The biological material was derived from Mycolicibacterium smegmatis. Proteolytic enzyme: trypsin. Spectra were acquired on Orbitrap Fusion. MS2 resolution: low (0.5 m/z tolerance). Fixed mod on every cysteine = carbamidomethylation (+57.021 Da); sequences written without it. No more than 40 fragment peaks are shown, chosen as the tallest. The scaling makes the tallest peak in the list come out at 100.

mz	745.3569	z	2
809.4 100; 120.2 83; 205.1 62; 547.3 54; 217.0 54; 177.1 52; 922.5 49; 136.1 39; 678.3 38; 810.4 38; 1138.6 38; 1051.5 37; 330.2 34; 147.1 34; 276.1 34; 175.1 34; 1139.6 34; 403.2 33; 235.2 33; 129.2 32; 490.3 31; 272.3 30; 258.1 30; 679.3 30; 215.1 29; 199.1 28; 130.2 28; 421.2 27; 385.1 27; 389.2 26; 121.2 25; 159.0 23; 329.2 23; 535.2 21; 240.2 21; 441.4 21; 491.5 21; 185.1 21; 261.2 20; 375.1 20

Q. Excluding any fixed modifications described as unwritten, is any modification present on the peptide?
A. Nope.

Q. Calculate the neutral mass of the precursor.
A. The value is 1488.699 Da, the product of (m/z − 1.00728) and 2.

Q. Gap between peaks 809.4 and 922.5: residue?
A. Gap of 113.1 observed, consistent with residue mass 113.1 for leucine or isoleucine (L/I).

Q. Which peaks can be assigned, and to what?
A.
147.1 → y1 +K
276.1 → y2 +E
389.2 → y3 +L
490.3 → y4 +T
547.3 → y5 +G
678.3 → y6 +M
809.4 → y7 +M
922.5 → y8 +I
1051.5 → y9 +E
1138.6 → y10 +S
205.1 → b2 +FG
129.2 → y1-H2O
421.2 → b4-H2O
177.1 → a2
810.4 → y7 M+1
1139.6 → y10 M+1

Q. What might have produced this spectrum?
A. FGFSEIMMGTLEK
Reliability: very strong, 99%